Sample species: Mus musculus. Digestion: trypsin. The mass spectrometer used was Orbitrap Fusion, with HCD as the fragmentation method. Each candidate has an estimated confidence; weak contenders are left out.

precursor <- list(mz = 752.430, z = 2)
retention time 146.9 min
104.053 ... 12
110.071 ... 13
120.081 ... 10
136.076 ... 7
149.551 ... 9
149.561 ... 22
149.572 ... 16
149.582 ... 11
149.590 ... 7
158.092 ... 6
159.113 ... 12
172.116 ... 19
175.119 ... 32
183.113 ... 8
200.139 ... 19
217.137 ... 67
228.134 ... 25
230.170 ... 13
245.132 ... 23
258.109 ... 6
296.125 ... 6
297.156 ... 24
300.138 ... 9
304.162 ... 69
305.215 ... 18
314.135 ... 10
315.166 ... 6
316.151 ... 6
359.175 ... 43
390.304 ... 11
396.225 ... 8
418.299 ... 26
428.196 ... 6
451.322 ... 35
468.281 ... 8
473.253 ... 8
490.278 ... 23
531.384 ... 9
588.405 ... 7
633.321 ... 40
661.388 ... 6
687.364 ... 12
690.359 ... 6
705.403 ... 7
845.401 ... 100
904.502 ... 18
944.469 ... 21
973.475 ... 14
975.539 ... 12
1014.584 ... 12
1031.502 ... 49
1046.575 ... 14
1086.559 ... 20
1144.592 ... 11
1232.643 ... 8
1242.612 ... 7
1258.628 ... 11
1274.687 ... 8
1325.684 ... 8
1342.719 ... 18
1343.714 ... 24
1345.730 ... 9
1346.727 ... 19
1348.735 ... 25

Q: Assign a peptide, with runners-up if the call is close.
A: [TMTpro]-ILGPEAEPAFR [99%]

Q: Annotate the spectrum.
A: imm F (120.08), y1-NH3 (158.09), y1 (175.12), tag ion (305.22), a1 (390.30), b1 (418.30), y4-NH3 (473.25), y4 (490.28), b2 (531.38), b3 (588.41), y6 (690.36), y9 (973.48), b7 (1014.58), y10 (1086.56)